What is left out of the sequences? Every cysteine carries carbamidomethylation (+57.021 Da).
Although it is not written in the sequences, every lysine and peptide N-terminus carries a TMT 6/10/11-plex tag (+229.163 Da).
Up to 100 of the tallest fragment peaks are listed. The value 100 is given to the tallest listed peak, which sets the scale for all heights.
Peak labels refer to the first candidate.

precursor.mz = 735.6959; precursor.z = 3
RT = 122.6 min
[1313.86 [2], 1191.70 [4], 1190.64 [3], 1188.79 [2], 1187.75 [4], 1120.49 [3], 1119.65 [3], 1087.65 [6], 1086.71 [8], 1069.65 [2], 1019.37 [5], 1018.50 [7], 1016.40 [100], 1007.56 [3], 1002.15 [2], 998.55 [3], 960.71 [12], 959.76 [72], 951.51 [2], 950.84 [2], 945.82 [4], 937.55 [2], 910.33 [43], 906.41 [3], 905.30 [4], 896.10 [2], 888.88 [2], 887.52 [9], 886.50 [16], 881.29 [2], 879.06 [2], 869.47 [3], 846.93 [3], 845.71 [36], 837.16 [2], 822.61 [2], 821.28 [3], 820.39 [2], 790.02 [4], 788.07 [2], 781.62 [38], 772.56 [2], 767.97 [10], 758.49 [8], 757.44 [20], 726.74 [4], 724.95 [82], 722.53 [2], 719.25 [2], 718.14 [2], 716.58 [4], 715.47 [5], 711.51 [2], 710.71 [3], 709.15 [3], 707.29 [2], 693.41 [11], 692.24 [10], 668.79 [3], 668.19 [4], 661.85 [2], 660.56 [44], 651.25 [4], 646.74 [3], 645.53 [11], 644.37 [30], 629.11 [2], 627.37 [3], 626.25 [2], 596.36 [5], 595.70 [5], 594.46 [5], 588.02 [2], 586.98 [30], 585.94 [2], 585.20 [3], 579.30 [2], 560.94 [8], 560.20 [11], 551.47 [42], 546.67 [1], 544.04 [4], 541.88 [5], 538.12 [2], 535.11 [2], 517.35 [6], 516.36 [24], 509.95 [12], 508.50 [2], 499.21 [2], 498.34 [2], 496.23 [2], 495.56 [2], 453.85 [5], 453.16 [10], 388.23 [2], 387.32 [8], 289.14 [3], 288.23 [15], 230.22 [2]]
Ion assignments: none made
Plausible peptides: no confident match
Neutral mass: 2204.066 Da

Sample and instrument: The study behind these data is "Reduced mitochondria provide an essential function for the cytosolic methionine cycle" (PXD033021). This sample is of Paratrimastix pyriformis origin. The sample: material: cells; tmt channels: differential centrifugation subcellular fractions (LOPIT). Peptides were produced with trypsin as the protease. Fragmentation: CID; instrument: Orbitrap Fusion. Expect fragment mass errors of up to 0.5 m/z.